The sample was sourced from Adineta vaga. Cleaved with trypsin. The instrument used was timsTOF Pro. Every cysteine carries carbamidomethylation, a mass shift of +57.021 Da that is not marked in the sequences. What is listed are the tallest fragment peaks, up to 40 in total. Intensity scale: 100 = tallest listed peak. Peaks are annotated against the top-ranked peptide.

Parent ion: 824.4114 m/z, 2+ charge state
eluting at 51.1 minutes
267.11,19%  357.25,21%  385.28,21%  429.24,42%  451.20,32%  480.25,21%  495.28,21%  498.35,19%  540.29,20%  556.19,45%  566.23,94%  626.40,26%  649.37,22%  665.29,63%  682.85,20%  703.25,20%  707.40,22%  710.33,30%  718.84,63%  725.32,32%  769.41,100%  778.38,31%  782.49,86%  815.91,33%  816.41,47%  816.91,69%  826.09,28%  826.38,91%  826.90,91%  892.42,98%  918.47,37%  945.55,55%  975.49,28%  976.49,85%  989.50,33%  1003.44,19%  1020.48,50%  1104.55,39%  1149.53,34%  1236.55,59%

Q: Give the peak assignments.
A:
782.49 y7
816.91 precursor-17(2+) M+2
945.55 y8
816.41 precursor-17(2+) M+1
556.19 b4
815.91 precursor-17(2+)
626.40 y5
703.25 b5
682.85 y11-17(2+)
267.11 b2
498.35 y4

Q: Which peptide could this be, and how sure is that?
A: HECEFYGVQPLIR
ID confidence: very likely, 90%
Other contenders: none in contention
Apparently also in the isolation window: LVSLSEQNLVDCSGK (2+, m/z 824.91): y4 451.20, y5 566.23, y6 665.29, y7 778.38, y8 892.42, y9 1020.48, y10 1149.53